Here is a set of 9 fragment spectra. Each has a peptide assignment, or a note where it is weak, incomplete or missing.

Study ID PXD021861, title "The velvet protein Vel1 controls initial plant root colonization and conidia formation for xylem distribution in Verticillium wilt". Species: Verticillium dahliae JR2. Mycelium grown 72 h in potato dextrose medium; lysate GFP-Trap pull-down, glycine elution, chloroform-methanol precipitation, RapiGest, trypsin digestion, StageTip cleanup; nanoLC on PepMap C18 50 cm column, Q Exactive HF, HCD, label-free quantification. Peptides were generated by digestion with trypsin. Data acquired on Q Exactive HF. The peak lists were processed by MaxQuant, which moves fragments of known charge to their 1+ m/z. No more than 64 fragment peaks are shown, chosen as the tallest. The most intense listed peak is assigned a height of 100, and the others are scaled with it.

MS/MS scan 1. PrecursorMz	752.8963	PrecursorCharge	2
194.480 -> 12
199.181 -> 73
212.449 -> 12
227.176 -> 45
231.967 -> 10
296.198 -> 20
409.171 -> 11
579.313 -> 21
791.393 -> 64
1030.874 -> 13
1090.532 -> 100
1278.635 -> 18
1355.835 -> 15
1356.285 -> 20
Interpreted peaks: y5 579.313, y7 791.393, y10 1090.532, y12 1278.635, b2 227.176, b3-H2O 296.198, a2 199.181
Peptide matches:
- ILSTPTTPN[+0.9840]GVEFK (85%)

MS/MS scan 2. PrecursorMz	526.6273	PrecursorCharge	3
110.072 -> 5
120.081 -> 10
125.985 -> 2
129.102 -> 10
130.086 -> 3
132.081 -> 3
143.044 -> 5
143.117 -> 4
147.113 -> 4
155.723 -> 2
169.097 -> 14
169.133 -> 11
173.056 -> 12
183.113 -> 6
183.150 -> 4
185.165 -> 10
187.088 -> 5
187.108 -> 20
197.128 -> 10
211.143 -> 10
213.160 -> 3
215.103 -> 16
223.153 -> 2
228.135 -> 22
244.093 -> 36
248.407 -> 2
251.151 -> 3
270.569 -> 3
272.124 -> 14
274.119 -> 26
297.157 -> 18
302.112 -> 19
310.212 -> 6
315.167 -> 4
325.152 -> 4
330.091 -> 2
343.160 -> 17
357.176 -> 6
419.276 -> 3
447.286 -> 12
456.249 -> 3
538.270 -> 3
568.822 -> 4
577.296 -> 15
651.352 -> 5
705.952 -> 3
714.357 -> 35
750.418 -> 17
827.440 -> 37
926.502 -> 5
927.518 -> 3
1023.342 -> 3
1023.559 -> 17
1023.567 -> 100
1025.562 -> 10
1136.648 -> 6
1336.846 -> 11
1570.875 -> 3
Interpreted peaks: y1 147.113, y5 577.296, y6 714.357, y7 827.440, y8 926.502, y9 1023.559, y10 1136.648, y10++ 568.822, b2 215.103, b3 272.124, b4 343.160, y1-H2O 129.102, y1-NH3 130.086, b4-H2O 325.152, a2 187.108, a4 315.167, int. GAV 228.135, int. DGA 244.093, int. VLP 310.212, imm(H) 110.072
Peptide matches:
- VDGAVLPVLHLN[-17.0265]GYK (70%)

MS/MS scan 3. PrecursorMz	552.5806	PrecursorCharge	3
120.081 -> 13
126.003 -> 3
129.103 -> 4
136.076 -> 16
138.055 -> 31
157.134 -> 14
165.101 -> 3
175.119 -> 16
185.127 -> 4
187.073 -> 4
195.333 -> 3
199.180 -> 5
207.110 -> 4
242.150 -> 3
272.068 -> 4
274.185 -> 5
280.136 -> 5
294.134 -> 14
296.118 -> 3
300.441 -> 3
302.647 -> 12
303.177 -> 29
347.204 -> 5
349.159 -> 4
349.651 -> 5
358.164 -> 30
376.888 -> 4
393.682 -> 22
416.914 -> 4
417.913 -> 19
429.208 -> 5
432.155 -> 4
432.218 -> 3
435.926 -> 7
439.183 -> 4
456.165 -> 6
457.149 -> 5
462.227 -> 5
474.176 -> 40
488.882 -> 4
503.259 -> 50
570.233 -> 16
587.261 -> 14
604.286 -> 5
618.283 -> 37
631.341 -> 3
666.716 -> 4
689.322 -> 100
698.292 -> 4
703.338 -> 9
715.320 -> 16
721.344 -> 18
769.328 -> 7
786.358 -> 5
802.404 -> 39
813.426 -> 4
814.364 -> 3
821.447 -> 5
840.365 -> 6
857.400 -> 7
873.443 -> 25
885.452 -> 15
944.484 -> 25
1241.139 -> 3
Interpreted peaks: none
Peptide matches: unidentified

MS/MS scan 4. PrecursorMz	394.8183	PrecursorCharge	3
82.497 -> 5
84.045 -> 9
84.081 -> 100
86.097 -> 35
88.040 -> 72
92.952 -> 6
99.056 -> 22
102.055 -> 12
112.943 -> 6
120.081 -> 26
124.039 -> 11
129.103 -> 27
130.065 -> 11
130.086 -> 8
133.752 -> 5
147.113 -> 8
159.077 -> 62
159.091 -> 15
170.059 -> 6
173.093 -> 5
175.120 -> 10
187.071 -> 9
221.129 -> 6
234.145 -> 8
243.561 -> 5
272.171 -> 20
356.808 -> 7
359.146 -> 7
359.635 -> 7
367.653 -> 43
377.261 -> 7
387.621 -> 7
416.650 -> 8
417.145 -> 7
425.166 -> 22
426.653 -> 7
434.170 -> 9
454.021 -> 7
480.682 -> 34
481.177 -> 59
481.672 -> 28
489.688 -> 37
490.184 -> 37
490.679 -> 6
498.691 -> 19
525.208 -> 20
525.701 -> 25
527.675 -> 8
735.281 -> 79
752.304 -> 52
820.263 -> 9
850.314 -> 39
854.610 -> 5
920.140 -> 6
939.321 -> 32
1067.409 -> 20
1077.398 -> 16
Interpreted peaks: y1 147.113, y2 234.145, y6++ 434.170, y7++ 498.691, y8 1067.409, b2 187.071, y1-H2O 129.103, y1-NH3 130.086, y6-NH3 850.314, y6-H2O++ 425.166, y7-H2O++ 489.688, y8-H2O++ 525.208, y8-NH3++ 525.701, a1 88.040, a2 159.077, imm(E-H2O) 84.045, imm(K-NH3) 84.081, imm(E) 102.055, imm(F) 120.081, imm(W) 159.091
Peptide matches:
- DAEDWFFSK with a calcium ion in place of two protons (+37.947 Da) (unlocalised) (90%)

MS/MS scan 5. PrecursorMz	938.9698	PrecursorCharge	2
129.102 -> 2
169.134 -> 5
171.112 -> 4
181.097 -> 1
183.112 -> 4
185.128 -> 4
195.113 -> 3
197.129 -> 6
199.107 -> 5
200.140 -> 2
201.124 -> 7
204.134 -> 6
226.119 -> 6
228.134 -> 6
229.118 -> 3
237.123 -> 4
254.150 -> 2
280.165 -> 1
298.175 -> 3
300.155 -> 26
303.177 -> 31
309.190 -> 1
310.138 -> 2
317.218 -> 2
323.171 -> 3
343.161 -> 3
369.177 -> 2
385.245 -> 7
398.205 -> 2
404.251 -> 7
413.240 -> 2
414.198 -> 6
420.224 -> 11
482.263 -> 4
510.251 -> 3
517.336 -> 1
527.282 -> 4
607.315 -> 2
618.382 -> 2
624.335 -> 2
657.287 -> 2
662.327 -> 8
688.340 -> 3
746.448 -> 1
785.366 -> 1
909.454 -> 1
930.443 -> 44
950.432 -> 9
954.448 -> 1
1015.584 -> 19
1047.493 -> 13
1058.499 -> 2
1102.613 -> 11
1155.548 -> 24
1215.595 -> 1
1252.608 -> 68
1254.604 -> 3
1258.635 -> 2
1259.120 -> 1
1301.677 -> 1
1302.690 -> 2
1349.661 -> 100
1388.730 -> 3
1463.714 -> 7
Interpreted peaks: y2 303.177, y5 662.327, y8 930.443, y9 1058.499, y10 1155.548, y11 1252.608, y12 1349.661, y13 1463.714, b2 185.128, b3 300.155, b4 413.240, b5 527.282, b6 624.335, b5-NH3 510.251, b6-NH3 607.315, a4 385.245, int. PP 195.113, int. IN-CO 200.140, int. DI-CO 201.124, int. PQ 226.119, int. IN 228.134, int. DI 229.118, int. PPQ 323.171, int. DIN 343.161, int. ADIN 414.198, int. PPPQ 420.224
Peptide matches:
- LADINPPPQPGNPFDQR as its M+1 isotope (99%)

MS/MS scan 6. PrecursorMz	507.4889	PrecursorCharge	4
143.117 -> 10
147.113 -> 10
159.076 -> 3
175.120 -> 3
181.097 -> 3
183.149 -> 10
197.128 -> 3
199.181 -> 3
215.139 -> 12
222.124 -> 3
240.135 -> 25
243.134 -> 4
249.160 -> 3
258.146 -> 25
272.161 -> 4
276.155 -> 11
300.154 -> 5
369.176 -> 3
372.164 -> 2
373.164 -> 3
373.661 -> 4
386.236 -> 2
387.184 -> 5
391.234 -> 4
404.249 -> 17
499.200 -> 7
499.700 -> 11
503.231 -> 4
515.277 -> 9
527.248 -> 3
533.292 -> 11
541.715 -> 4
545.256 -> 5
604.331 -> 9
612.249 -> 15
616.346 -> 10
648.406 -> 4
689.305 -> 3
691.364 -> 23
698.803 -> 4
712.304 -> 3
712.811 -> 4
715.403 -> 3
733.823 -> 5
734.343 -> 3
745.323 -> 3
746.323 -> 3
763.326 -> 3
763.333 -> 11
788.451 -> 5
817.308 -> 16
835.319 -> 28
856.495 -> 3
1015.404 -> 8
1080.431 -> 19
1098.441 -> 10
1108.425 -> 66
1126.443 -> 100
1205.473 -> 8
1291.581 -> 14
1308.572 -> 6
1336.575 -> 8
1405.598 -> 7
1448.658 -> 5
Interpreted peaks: y1 147.113, y2 276.155, y3 404.249, y4 533.292, y5 604.331, y6 691.364, y9++ 515.277, b2 243.134, b6 835.319, b8 1126.443, b10 1336.575, y2-H2O 258.146, y3-H2O 386.236, y12-NH3++ 746.323, b6-H2O 817.308, b8-H2O 1108.425, b9-H2O 1205.473, b11-H2O 1405.598, a2 215.139, a8 1098.441, parent-NH3++++ 503.231, int. SA 159.076, int. LSA 272.161, int. EKE-H2O 369.176, int. EKE 387.184
Peptide matches:
- ELLYYDYQPLSAEKEK with a calcium ion in place of two protons (+37.947 Da); the site is not settled (90%)

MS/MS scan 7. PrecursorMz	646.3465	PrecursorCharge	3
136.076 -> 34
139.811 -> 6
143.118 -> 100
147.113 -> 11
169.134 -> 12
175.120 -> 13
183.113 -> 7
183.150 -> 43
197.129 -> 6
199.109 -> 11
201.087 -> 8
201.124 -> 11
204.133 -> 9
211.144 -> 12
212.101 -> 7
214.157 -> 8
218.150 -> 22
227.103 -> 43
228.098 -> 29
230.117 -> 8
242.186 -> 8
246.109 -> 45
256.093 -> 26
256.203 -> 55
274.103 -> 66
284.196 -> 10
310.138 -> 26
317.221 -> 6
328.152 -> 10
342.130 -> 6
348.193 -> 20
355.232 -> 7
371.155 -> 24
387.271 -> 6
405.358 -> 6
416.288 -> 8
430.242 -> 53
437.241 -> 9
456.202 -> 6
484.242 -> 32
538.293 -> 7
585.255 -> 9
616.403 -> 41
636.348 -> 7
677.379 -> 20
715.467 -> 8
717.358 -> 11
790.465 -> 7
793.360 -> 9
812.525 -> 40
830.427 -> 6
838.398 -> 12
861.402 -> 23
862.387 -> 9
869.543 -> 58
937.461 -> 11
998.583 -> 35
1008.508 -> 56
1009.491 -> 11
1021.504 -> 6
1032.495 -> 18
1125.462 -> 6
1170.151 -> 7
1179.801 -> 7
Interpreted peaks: y1 147.113, y2 218.150, y3 317.221, y4 416.288, y6 616.403, y7 715.467, y8 812.525, y9 869.543, y10 998.583, b2 274.103, b3 371.155, b4 484.242, y2-NH3 201.124, b2-H2O 256.093, a2 246.109, int. PET-H2O 310.138, int. PET 328.152, int. EPIP 437.241, int. PETQE 585.255
Peptide matches:
- [+57.0215]-SEPIPETQEGPVTVVVAK (70%)

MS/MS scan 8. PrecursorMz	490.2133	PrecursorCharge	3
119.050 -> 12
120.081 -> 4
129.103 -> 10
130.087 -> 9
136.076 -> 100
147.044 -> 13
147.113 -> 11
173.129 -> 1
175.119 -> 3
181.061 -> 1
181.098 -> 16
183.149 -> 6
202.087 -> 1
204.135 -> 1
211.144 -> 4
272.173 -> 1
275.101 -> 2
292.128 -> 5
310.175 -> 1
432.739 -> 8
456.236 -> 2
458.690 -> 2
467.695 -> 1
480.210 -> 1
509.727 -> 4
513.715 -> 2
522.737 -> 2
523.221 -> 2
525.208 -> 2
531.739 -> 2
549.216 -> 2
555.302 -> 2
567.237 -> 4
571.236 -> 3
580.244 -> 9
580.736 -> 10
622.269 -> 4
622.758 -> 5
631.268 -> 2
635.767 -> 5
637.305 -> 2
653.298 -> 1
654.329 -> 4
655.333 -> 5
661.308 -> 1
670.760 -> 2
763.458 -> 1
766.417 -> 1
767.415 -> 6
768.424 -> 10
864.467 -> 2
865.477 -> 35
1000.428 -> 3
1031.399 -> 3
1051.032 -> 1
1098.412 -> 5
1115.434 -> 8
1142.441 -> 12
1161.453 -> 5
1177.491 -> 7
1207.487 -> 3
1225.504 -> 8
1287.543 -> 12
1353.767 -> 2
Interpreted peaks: none
Peptide matches: no reliable match

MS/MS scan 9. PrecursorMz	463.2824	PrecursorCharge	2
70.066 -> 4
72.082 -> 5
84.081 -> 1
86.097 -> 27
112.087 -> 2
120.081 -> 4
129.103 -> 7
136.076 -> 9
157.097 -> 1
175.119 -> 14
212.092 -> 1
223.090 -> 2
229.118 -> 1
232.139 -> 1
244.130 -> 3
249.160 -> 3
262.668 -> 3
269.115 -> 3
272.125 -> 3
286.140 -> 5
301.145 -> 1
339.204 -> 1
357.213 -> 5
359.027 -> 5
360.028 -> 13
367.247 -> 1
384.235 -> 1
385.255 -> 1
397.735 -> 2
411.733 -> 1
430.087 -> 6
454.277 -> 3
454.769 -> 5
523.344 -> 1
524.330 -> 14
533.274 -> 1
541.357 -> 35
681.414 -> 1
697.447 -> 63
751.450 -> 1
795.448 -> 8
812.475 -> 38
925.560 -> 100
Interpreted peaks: y1 175.119, y4 541.357, y6 697.447, y7 812.475, b2 229.118, b3 286.140, b7 751.450, y4-H2O 523.344, y4-NH3 524.330, y4-NH3++ 262.668, y7-NH3 795.448, b2-NH3 212.092, b3-NH3 269.115, parent-H2O++ 454.277, parent-NH3++ 454.769, parent 925.560, int. GV-CO 129.103, int. GV 157.097, int. N[+0.9840]GV 272.125, int. PLR 367.247, imm(P) 70.066, imm(V) 72.082, imm(L/I) 86.097, imm(R-NH3) 112.087
Peptide matches:
- IN[+0.9840]GVPLRR (99%)